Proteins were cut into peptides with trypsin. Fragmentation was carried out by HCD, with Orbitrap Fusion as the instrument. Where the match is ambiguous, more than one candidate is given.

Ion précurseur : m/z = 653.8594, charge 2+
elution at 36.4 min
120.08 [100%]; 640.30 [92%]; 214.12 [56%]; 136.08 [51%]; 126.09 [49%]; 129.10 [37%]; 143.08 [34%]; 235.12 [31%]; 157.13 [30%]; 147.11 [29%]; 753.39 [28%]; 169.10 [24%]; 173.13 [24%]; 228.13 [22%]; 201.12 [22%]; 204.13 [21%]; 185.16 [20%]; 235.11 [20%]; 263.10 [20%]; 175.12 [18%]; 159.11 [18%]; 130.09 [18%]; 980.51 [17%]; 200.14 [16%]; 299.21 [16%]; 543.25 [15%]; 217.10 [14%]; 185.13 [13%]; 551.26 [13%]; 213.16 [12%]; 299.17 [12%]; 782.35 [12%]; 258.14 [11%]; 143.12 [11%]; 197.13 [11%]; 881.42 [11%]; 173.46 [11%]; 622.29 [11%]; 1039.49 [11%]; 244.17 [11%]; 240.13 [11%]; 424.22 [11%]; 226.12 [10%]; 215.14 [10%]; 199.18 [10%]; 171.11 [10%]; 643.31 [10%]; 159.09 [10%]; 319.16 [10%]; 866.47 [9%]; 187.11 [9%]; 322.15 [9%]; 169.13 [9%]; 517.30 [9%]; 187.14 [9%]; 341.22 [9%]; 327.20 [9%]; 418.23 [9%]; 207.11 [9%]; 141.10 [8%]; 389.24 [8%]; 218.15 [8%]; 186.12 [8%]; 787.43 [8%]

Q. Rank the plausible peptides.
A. AAAINIIPHSTGAA (99%)

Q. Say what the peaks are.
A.
| m/z | ion |
|---|---|
| 143.08 | b2 |
| 186.12 | a3 |
| 214.12 | b3 |
| 299.17 | AIN internal |
| 299.21 | a4 |
| 319.16 | y4 |
| 322.15 | PHS internal |
| 327.20 | b4 |
| 341.22 | INI internal |
| 424.22 | b5-NH3 |
| 543.25 | y6 |
| 551.26 | PHSTGA internal |
| 622.29 | y7-H2O |
| 640.30 | y7 |
| 753.39 | y8 |
| 866.47 | y9 |
| 980.51 | y10 |

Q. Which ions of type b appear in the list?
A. b2, b3 and b4.

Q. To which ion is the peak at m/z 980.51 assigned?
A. The m/z 980.51 peak is y10, meaning the last 10 residues (NIIPHSTGAA), charge 1+.

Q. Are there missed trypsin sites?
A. Missed cleavages: none.